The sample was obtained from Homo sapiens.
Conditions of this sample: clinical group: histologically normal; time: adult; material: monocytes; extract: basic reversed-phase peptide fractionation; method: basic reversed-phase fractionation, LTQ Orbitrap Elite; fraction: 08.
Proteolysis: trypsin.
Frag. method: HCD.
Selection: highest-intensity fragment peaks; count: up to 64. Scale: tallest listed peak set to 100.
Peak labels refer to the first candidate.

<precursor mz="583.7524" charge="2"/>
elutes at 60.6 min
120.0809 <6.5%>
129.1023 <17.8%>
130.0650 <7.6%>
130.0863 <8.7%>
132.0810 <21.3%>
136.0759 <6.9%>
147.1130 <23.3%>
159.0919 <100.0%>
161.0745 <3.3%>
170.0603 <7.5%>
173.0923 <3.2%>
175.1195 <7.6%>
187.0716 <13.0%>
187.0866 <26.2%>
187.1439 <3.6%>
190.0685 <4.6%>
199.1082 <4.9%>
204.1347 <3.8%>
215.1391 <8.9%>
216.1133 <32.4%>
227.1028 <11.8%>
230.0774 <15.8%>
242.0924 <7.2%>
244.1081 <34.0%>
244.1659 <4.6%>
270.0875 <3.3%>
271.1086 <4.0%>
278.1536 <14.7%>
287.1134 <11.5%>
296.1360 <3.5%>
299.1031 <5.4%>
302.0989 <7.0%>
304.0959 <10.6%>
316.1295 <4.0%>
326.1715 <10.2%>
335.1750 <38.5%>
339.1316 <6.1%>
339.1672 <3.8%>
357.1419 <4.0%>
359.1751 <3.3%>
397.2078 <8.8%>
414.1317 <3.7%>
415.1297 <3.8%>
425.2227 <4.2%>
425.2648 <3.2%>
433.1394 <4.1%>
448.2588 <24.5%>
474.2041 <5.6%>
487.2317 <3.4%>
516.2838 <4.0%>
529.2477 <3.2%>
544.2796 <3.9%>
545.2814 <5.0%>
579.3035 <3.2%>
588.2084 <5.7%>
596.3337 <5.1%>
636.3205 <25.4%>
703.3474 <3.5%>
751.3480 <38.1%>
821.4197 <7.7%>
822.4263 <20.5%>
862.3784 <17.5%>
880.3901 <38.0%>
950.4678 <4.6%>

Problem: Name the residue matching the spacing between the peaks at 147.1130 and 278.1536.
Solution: Here the gap is 131.0406, a match for methionine (M) with its residue mass of 131.0405.

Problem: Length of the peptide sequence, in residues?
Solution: Residue count: 10.

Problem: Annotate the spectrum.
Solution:
147.1130 → y1
278.1536 → y2
335.1750 → y3
448.2588 → y4
579.3035 → y5
636.3205 → y6
751.3480 → y7
880.3901 → y8
287.1134 → b2
588.2084 → b5
129.1023 → y1-H2O
130.0863 → y1-NH3
862.3784 → y8-H2O
302.0989 → internal-EDG
304.0959 → internal-DGM
316.1295 → internal-WE
359.1751 → internal-GMLG
433.1394 → internal-EDGM
159.0919 → imm W

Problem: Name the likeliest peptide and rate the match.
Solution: (carb)-GWEDGMLGMK
Chance of being right: 99%

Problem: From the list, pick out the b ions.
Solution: b2 and b5.

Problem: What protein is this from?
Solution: FK506-binding protein 15 (FKBP15, Q5T1M5), residues 240 to 249.

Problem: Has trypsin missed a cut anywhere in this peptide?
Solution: Zero.

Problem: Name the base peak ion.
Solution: The annotation at m/z 159.0919 is imm W, which stands for the immonium ion of tryptophan.